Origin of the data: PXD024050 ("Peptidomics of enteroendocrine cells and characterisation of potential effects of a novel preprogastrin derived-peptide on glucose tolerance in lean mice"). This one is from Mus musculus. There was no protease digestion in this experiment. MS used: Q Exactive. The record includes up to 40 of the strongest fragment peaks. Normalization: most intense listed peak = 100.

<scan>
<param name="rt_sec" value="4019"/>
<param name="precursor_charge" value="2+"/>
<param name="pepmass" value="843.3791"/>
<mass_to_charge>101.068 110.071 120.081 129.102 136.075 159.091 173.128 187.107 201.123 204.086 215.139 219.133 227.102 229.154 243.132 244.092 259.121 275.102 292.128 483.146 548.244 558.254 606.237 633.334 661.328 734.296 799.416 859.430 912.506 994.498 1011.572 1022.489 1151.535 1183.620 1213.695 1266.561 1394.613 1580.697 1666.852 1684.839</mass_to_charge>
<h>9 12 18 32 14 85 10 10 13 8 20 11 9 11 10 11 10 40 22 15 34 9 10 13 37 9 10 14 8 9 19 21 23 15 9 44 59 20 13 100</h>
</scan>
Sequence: FEDRIPTYEDQWS - 99%
Mods: none
Chemical formula: C76H104N18O26
Precursor mass error: +4.0 ppm
Share of listed intensity explained: 52%
Cleavages seen: 8 of 12
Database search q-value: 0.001
From protein: Tight junction protein 1 (Tjp1, P39447)
Precursor neutral mass: 1684.744 Da
What each peak is: [(159.091, "W immonium"), (1394.613, "b11+"), (1266.561, "b10+"), (661.328, "b5+"), (548.244, "b4+"), (1151.535, "b9+"), (292.128, "y2+"), (1022.489, "b8+"), (1580.697, "b12+"), (120.081, "F immonium"), (136.075, "Y immonium"), (859.430, "b7+"), (633.334, "a5+"), (244.092, "internal-DQ"), (606.237, "internal-PTYED"), (734.296, "internal-PTYEDQ"), (994.498, "a8+")]